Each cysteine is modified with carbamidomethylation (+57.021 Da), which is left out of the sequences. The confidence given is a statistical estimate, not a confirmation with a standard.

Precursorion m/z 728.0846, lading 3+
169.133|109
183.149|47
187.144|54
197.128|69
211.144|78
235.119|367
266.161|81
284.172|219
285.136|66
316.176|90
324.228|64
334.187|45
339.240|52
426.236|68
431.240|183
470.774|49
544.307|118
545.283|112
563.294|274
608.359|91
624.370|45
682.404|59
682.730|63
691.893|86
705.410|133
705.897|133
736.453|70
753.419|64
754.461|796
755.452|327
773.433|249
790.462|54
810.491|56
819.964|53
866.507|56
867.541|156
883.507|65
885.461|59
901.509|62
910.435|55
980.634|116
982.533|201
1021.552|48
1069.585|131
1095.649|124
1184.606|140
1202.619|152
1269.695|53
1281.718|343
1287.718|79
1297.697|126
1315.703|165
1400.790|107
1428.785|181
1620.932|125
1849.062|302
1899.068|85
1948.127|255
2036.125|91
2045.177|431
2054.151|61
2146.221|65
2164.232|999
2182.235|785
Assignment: HPVTGAPLKGEDLIPLIFHK
Probability correct: 99%
Monoisotopic mass: 2181.2310 Da
Precursor mass error: +0.4 ppm
Bond coverage: 14 of 19
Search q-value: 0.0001
Neutral mass: 2181.232 Da
Fragment assignments:
169.133|109 [int. PV-CO]
183.149|47 [int. PL-CO]
187.144|54 [unknown]
197.128|69 [int. PV]
211.144|78 [int. PL]
235.119|367 [b2+]
266.161|81 [y2-H2O+]
284.172|219 [y2+]
285.136|66 [int. FH]
316.176|90 [b3-H2O+]
324.228|64 [int. LIP]
334.187|45 [b3+]
339.240|52 [int. PLK]
426.236|68 [int. PVTGA]
431.240|183 [y3+]
470.774|49 [b10-H2O++]
544.307|118 [b11++]
545.283|112 [b6-H2O+]
563.294|274 [b6+]
608.359|91 [int. PLIFH]
624.370|45 [unknown]
682.404|59 [unknown]
682.730|63 [unknown]
691.893|86 [unknown]
705.410|133 [y12++]
705.897|133 [b14-H2O++]
736.453|70 [unknown]
753.419|64 [unknown]
754.461|796 [y6+]
755.452|327 [unknown]
773.433|249 [b8+]
790.462|54 [unknown]
810.491|56 [y14++]
819.964|53 [b16++]
866.507|56 [unknown]
867.541|156 [y7+]
883.507|65 [b9-H2O+]
885.461|59 [unknown]
901.509|62 [unknown]
910.435|55 [unknown]
980.634|116 [y8+]
982.533|201 [unknown]
1021.552|48 [unknown]
1069.585|131 [b11-H2O+]
1095.649|124 [y9+]
1184.606|140 [b12-H2O+]
1202.619|152 [b12+]
1269.695|53 [unknown]
1281.718|343 [y11+]
1287.718|79 [unknown]
1297.697|126 [b13-H2O+]
1315.703|165 [b13+]
1400.790|107 [a14+]
1428.785|181 [b14+]
1620.932|125 [b16-H2O+]
1849.062|302 [y17+]
1899.068|85 [b18+]
1948.127|255 [y18+]
2036.125|91 [b19+]
2045.177|431 [y19+]
2054.151|61 [unknown]
2146.221|65 [unknown]
2164.232|999 [unknown]
2182.235|785 [precursor+]

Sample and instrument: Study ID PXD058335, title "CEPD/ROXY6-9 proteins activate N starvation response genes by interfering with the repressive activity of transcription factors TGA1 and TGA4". Taxon: Arabidopsis thaliana. Conditions of this sample: strain: Col-0; material: root; treatment: biotin 150 µM, 1 h; extract: streptavidin pull-down of biotinylated proteins. The digesting enzyme was trypsin. Analysis was carried out on Q Exactive HF. Charge deconvolution was applied to those fragments whose charge was readable.